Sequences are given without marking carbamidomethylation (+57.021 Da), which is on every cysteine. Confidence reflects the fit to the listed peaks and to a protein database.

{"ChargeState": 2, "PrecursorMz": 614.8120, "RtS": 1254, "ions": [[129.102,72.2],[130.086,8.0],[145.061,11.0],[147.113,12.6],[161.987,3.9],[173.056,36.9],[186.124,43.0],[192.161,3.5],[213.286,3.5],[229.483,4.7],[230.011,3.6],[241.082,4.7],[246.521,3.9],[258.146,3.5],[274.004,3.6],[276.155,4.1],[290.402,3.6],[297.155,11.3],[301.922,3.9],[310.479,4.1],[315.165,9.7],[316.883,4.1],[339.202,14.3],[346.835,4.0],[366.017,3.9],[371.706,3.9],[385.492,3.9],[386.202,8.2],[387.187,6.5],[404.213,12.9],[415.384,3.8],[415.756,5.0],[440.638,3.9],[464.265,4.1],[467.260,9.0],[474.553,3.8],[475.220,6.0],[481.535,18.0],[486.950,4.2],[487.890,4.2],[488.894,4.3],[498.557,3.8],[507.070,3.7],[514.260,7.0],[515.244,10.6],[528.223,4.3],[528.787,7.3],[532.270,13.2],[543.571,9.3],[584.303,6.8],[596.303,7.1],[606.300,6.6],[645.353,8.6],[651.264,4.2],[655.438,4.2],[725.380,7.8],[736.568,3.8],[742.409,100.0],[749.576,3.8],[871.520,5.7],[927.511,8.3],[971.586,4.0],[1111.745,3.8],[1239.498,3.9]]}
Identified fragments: 147.113 [y1] | 276.155 [y2] | 404.213 [y3] | 532.270 [y4] | 645.353 [y5] | 742.409 [y6] | 371.706 [y6(2+)] | 927.511 [y8] | 464.265 [y8(2+)] | 528.787 [y9(2+)] | 173.056 [b1] | 129.102 [y1-H2O] | 130.086 [y1-NH3] | 258.146 [y2-H2O] | 386.202 [y3-H2O] | 387.187 [y3-NH3] | 514.260 [y4-H2O] | 515.244 [y4-NH3] | 725.380 [y6-NH3] | 145.061 [a1] | 606.300 [parent-NH3(2+)] | 186.124 [GK internal] | 297.155 [EGK-H2O internal] | 315.165 [EGK internal] | 339.202 [PLQ internal] | 467.260 [PLQQ internal] | 596.303 [PLQQE internal]
Top candidate: (carb)-EEGKPLQQEK
Estimated confidence: 99%
Mods: carbamylation on the N-terminus
Formula: C51H85N15O20
Precursor mass error: -0.1 ppm
Protein: Neurofilament medium polypeptide (NEFM, P07197)
Position in protein: 763-772
Order not fixed by the main ion series: G3-K4

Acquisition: Species of origin: Homo sapiens. Recorded for this sample: clinical group: histologically normal; time: adult; material: spinal cord; extract: basic reversed-phase peptide fractionation; method: basic reversed-phase fractionation, LTQ Orbitrap Elite; fraction: 08. Proteolytic enzyme: trypsin. The peptide ions were fragmented by HCD.